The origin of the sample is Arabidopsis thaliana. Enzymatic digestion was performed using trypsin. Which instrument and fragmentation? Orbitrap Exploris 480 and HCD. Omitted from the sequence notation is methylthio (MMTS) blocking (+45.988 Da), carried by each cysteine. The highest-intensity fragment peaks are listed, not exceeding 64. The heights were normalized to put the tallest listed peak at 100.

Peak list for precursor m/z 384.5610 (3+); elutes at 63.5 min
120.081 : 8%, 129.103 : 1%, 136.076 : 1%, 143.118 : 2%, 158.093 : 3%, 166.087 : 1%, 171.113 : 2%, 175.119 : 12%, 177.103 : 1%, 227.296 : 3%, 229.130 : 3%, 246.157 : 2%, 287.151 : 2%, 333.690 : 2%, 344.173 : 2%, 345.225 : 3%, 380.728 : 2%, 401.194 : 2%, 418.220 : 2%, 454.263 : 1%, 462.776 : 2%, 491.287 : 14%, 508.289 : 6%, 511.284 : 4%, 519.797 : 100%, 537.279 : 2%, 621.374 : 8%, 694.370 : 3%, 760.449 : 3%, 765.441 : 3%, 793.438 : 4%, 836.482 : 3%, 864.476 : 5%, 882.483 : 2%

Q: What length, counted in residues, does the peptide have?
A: Length: 10 residues.

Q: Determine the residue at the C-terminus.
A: R, that is, arginine.

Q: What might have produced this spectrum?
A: LGGFRLYVAR
Chance of being right: 99%

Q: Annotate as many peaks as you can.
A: F immonium at 120.081, Y immonium at 136.076, a2 at 143.118, y1-17 at 158.093, b2 at 171.113, y1 at 175.119, y2-17 at 229.130, y2 at 246.157, y3 at 345.225, y6-17(2+) at 380.728, internal-GGFR at 418.220, y7-17(2+) at 454.263, y7(2+) at 462.776, y8(2+) at 491.287, y4 at 508.289, y9-17(2+) at 511.284, y9(2+) at 519.797, y5 at 621.374, y6-17 at 760.449

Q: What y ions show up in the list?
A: y1, y2, y3, y4, y5, y7, y8 and y9.